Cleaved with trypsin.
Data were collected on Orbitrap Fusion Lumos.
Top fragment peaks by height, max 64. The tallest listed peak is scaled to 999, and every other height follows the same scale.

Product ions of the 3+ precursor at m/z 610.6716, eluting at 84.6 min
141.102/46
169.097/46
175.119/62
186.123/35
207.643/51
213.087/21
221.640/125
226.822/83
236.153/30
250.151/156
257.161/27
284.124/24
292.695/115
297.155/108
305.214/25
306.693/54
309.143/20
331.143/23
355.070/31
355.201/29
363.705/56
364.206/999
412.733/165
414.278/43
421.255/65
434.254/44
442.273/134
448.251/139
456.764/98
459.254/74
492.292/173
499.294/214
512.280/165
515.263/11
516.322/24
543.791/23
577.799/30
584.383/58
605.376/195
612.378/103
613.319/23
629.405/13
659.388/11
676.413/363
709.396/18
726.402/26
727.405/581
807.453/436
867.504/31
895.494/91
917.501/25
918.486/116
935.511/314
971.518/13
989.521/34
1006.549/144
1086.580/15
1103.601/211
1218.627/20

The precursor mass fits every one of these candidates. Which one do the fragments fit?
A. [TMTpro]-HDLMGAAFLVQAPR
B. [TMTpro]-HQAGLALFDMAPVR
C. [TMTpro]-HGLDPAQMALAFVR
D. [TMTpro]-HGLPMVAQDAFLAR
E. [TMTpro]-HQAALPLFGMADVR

Final answer: C, [TMTpro]-HGLDPAQMALAFVR.

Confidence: near certain, 99%
Fragment matches:
141.102 → internal PA-28
169.097 → internal PA
175.119 → y(1)
213.087 → internal DP
221.640 → b(1)^2
250.151 → b(2)^2
257.161 → y(2)-17
284.124 → internal DPA
297.155 → internal PAQ
305.214 → tag ion
306.693 → b(3)^2
331.143 → internal AQM
355.201 → b(4)-18^2
364.206 → b(4)^2
412.733 → b(5)^2
414.278 → a(1)
421.255 → y(3)
442.273 → b(1)
448.251 → b(6)^2
492.292 → y(4)
499.294 → b(2)
512.280 → b(7)^2
543.791 → y(10)-17^2
577.799 → b(8)^2
584.383 → a(3)
605.376 → y(5)
612.378 → b(3)
613.319 → b(9)^2
659.388 → y(6)-17
676.413 → y(6)
709.396 → b(4)-18
727.405 → b(4)
807.453 → y(7)
867.504 → a(6)
895.494 → b(6)
918.486 → y(8)-17
935.511 → y(8)
989.521 → y(9)-17
1006.549 → y(9)
1086.580 → y(10)-17
1103.601 → y(10)
1218.627 → y(11)